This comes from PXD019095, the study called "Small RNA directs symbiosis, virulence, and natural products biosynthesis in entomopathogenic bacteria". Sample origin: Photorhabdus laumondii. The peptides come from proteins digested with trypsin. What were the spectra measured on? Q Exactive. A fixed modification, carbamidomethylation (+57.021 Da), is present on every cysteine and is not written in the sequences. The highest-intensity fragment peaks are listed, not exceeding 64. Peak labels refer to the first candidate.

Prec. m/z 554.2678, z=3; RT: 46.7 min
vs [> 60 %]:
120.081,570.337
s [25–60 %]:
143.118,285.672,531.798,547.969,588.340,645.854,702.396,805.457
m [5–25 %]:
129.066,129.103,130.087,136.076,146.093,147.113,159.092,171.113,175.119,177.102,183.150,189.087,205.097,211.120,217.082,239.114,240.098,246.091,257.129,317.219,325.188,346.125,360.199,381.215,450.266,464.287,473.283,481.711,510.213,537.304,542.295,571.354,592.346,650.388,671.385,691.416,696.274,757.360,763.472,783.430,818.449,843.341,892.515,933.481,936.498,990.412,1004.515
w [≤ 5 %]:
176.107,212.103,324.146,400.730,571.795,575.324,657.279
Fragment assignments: 175.119 is y1 +R | 360.199 is y3 +NA | 473.283 is y4 +L | 570.337 is y5 +P | 285.672 is y5(2+) | 671.385 is y6 +T | 818.449 is y7 +F | 933.481 is y8 +D | 1004.515 is y9 +A | 757.360 is y13(2+) | 205.097 is b2 +FG | 657.279 is b5 +EWH | 843.341 is b7 +AD | 990.412 is b8 +F | 177.102 is a2 | 325.188 is internal PLN | 510.213 is internal GEWH | 120.081 is immonium F | 159.092 is immonium W
Possible identities:
1. FGEWHADFTPLNAR, 0.99
Mods: none; Calculated mass: 1659.7794 Da; Share of listed intensity explained: 37%; Backbone bonds with an ion: 10 of 13